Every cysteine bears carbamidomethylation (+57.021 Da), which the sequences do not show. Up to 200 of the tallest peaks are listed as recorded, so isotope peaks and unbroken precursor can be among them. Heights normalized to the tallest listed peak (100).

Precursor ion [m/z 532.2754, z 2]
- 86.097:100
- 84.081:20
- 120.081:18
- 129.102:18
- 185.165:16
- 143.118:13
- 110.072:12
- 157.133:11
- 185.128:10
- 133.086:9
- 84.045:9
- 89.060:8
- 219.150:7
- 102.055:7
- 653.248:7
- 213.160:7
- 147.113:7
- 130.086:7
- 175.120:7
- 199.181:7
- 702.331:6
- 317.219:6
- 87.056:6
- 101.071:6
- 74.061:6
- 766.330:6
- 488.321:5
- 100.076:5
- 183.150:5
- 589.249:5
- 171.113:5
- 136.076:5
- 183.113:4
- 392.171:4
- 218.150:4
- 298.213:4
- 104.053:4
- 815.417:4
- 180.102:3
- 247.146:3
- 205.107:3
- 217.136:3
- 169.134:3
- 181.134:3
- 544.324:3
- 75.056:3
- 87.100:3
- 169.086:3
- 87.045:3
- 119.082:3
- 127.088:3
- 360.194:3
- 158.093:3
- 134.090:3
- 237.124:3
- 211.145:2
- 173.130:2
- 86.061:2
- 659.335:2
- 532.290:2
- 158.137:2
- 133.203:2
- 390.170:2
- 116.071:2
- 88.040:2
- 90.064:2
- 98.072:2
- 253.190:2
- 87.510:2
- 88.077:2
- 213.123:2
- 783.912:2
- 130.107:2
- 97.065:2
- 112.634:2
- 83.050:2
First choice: ALILNM(+15.99)GCR (prob. 98%)
PTMs: oxidation on M6 | Explained intensity: 38% | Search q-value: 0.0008 | Protein match: Pyridine nucleotide-disulfide oxidoreductase (ANACAC_02732, B0MGL4) | Organism: Anaerostipes caccae | Measured neutral mass: 1062.536 Da | Order not shown by the fragments: A1-L2, N5-M6, G7-C8
Assigned peaks: 86.10 is immonium L/I; 87.06 is immonium N; 87.10 is immonium L/I isotope; 104.05 is immonium M; 157.13 is a2; 158.09 is y1-17; 158.14 is a2 isotope; 175.12 is y1; 185.13 is b2; 298.21 is b3; 392.17 is y3; 589.25 is y5-64; 653.25 is y5; 702.33 is y6-64; 766.33 is y6; 815.42 is y7-64

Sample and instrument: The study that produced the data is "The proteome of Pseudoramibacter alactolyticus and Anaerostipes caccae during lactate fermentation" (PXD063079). Species in the dataset: Anaerostipes caccae and Pseudoramibacter alactolyticus. Recorded for this sample: material: cells; time: mid-exponential phase. The digestion used trypsin. Mass spectrometer Q Exactive, fragmentation HCD.